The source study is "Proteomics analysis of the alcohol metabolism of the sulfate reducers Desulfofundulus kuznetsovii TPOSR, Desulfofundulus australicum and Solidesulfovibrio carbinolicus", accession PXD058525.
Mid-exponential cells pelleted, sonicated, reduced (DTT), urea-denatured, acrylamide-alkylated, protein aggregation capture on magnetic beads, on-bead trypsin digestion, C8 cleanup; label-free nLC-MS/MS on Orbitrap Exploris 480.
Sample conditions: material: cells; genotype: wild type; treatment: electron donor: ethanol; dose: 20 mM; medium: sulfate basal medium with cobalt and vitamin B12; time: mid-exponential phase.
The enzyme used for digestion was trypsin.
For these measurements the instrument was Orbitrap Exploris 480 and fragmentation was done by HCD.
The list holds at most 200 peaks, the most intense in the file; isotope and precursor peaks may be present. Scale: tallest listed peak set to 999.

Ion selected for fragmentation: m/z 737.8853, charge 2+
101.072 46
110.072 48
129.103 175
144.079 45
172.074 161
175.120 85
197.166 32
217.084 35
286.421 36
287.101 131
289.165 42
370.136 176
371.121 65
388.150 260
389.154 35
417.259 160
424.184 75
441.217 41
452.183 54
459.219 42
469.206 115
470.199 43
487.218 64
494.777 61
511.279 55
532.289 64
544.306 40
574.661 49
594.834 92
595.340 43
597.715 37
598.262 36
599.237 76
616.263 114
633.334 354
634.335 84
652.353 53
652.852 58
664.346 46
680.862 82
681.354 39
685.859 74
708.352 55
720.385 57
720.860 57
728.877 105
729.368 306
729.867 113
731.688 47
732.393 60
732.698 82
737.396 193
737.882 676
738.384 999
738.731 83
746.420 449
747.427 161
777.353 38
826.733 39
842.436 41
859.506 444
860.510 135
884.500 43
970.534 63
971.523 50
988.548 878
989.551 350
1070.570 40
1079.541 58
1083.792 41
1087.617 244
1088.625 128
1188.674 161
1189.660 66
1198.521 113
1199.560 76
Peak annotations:
144.079,a2
172.074,b2
175.120,y1
217.084,int DT
287.101,b3
289.165,y2
370.136,b4-18
371.121,b4-17
388.150,b4
389.154,b4 M+1
417.259,y3
469.206,b5-18
487.218,b5
494.777,y8^2
532.289,y4
544.306,y9^2
594.834,y10^2
595.340,y10^2 M+1
599.237,b6-17
616.263,b6
633.334,y5
634.335,y5 M+1
652.353,y11^2
652.852,y11^2 M+1
680.862,y12^2
728.877,parent-18^2
729.368,parent-17^2
729.867,parent-17^2 M+1
737.882,parent^2
738.384,parent^2 M+1
746.420,y6
747.427,y6 M+1
842.436,b8
859.506,y7
860.510,y7 M+1
970.534,y8-18
971.523,y8-17
988.548,y8
989.551,y8 M+1
1087.617,y9
1088.625,y9 M+1
1188.674,y10
Ranking:
  NGDTVEIITDKNR (firm)
PTMs: none
Theoretical neutral mass: 1473.7423 Da
From protein: GTP pyrophosphokinase (C3Y92_03995, A0A4P6HI20)
Observed mass: 1473.756 Da